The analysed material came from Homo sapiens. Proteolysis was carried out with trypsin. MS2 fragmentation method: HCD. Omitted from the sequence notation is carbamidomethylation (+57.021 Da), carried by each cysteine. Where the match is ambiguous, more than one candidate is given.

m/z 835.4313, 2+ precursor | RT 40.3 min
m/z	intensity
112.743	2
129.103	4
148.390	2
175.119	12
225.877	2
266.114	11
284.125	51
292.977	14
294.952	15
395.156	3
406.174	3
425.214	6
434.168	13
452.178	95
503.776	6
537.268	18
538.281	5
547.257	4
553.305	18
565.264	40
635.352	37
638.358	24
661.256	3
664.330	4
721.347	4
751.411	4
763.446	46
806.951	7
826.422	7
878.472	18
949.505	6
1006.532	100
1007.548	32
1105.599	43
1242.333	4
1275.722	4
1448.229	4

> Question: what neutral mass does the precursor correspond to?
Mass (neutral) 1668.848 Da, computed as (m/z − 1.00728) × 2.

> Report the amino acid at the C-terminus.
Residue: arginine (R).

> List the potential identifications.
(-17.03)-QGPEGLVGADKPISYR 99%

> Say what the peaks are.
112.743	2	?
129.103	4	?
148.390	2	?
175.119	12	y1
225.877	2	?
266.114	11	b3
284.125	51	int. GPE
292.977	14	?
294.952	15	?
395.156	3	b4
406.174	3	?
425.214	6	y3
434.168	13	b5-H2O
452.178	95	b5
503.776	6	y9++
537.268	18	a6
538.281	5	?
547.257	4	b6-H2O
553.305	18	y10++
565.264	40	b6
635.352	37	y5
638.358	24	y12++
661.256	3	?
664.330	4	b7
721.347	4	b8
751.411	4	y14++
763.446	46	y6
806.951	7	?
826.422	7	precursor-H2O++
878.472	18	y7
949.505	6	y8
1006.532	100	y9
1007.548	32	?
1105.599	43	y10
1242.333	4	?
1275.722	4	?
1448.229	4	?